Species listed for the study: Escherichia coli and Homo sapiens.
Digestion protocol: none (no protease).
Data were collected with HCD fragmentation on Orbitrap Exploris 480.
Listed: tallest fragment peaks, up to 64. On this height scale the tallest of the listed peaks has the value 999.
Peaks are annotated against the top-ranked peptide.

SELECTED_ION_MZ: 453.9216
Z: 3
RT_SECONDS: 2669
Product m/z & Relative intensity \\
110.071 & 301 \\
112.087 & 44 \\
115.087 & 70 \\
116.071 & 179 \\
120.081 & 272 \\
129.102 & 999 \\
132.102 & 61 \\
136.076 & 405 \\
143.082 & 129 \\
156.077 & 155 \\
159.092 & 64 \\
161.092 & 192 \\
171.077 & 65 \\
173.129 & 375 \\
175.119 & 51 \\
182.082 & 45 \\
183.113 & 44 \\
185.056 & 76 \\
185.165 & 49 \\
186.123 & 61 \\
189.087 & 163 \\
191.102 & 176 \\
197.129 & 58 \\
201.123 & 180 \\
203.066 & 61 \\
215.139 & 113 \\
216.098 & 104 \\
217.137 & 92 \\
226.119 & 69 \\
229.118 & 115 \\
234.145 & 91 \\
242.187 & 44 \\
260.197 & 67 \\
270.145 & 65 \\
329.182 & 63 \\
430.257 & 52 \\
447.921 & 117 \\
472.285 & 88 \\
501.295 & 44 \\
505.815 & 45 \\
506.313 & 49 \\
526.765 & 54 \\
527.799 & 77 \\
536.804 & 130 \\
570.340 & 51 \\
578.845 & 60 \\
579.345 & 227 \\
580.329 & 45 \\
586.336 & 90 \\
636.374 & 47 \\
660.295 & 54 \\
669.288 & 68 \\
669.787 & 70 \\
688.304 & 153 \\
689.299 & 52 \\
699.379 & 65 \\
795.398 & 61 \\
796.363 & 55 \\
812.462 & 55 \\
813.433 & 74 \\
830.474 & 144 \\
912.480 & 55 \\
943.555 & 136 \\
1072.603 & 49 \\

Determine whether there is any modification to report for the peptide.
None to report.

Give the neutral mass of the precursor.
1358.743 Da, from (m/z − 1.00728) × 3.

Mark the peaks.
132.102: y1 +L, 260.197: y2 +K, 830.474: y7, 943.555: y8 +I, 472.285: y8^2+, 1072.603: y9 +E, 536.804: y9^2+, 586.336: y10^2+ +V, 189.087: b2 +ST, 242.187: y2-18, 812.462: y7-18, 527.799: y9-18^2+, 171.077: b2-18, 270.145: b3-18, 161.092: a2, 447.921: precursor-18^3+, 112.087: immonium R-17

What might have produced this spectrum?
1. STVEIEERGVKL (confident, 99%)

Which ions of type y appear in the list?
y1, y2, y7, y8, y9 and y10.

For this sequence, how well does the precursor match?
By calculation the m/z is 453.9208, which means an error of +1.8 ppm.

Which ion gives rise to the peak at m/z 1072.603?
For m/z 1072.603, the assignment is y9: the last 9 residues (EIEERGVKL), charge 1+.

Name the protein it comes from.
Septin-2 (SEPTIN2, Q15019, Homo sapiens), residues 84 to 95.